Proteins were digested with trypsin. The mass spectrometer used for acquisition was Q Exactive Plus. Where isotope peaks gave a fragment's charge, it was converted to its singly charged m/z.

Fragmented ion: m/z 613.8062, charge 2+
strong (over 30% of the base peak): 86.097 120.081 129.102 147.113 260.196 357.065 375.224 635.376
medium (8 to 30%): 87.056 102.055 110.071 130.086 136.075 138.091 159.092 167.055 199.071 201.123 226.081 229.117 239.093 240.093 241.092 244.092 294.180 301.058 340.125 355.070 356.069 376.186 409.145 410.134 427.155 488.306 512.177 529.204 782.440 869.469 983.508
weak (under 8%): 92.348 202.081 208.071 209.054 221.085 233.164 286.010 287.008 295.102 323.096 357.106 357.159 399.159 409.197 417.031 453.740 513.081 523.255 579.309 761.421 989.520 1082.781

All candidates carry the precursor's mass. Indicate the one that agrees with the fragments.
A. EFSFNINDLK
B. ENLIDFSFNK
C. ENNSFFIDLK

C
Ion types: b and y; matched: 3 for A, 3 for B and 9 for C.

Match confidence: 99%
Fragment ions: 86.097: imm. L/I | 87.056: imm. N | 102.055: a1 | 120.081: imm. F | 129.102: y1-H2O | 130.086: y1-NH3 | 147.113: y1 | 201.123: internal-ID-CO | 202.081: internal-NS | 226.081: b2-H2O | 229.117: internal-ID | 244.092: b2 | 260.196: y2 | 340.125: b3-H2O | 375.224: y3 | 376.186: internal-FID | 427.155: b4-H2O | 488.306: y4 | 523.255: internal-FFID | 635.376: y5 | 782.440: y6 | 869.469: y7 | 983.508: y8